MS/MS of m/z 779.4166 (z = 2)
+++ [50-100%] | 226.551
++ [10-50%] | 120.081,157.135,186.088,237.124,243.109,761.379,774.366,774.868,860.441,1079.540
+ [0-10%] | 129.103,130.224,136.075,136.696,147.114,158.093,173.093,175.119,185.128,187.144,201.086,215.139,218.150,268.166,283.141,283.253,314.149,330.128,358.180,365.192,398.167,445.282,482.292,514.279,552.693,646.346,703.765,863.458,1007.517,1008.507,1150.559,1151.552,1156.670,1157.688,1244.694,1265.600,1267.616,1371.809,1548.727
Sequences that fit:
* NAGAPVDIDIFVQAK | 90%
Formula: C70H112N18O22; Monoisotopic mass: 1556.8199 Da; Precursor error: -0.8 ppm; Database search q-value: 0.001; Protein: FACT complex subunit (FOMPIDRAFT_1163429, S8FPE1); Residues the ladder does not order: N1-A2, P5-F11, V12-Q13
Labelled peaks:
120.081 → imm. F
129.103 → y1-H2O
147.114 → y1
158.093 → a2
186.088 → b2
218.150 → y2
243.109 → b3
268.166 → internal APV
314.149 → b4
445.282 → y4
1244.694 → y11

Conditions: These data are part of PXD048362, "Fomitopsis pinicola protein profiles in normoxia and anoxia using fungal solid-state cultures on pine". Sample source (organism): Fomitopsis pinicola. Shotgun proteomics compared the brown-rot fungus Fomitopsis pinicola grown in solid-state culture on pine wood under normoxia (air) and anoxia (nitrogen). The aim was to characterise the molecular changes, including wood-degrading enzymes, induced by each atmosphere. Digestion was done with trypsin. Measurements were performed with Orbitrap Exploris 480 as the instrument.